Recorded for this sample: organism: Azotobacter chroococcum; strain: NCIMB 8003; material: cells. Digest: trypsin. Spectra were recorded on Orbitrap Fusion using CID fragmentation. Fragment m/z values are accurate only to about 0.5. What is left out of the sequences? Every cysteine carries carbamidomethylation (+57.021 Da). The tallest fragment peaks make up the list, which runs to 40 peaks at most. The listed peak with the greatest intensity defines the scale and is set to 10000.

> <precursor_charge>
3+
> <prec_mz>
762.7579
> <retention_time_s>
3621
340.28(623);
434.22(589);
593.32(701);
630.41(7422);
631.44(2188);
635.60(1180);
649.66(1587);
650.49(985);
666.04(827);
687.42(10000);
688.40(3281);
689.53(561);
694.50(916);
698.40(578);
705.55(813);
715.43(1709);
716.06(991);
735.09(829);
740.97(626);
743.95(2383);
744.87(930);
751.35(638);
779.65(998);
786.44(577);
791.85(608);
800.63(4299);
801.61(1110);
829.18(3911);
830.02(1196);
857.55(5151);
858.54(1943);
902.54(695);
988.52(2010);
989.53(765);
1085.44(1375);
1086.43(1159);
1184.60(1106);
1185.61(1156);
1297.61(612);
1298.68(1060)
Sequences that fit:
* IKAYANAAVDPAIMGIGPVSATR | 90%
Modifications: none | Chemical formula: C101H168N28O30S | Monoisotopic mass: 2285.2202 Da | Error: +13.8 ppm | Explained intensity: 73% | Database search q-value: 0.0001 | Neutral mass: 2285.252 Da | Order not shown by the fragments: I1-V9, P11-A12, P18-V19, S20-R23
Matched peaks: {"y7": 687.42, "y6": 630.41, "y9": 857.55, "b16++ or y8": 800.63, "b17++": 829.18, "y7 M+1": 688.40, "b15++": 743.95, "y6 M+1": 631.44, "y10": 988.52, "y9 M+1": 858.54, "b14++ or b7-NH3": 715.43, "y13++": 635.60, "b12": 1185.61, "b13": 1298.68, "b15-H2O++": 735.09, "b12++": 593.32, "b9": 902.54, "y4": 434.22, "b8-NH3": 786.44}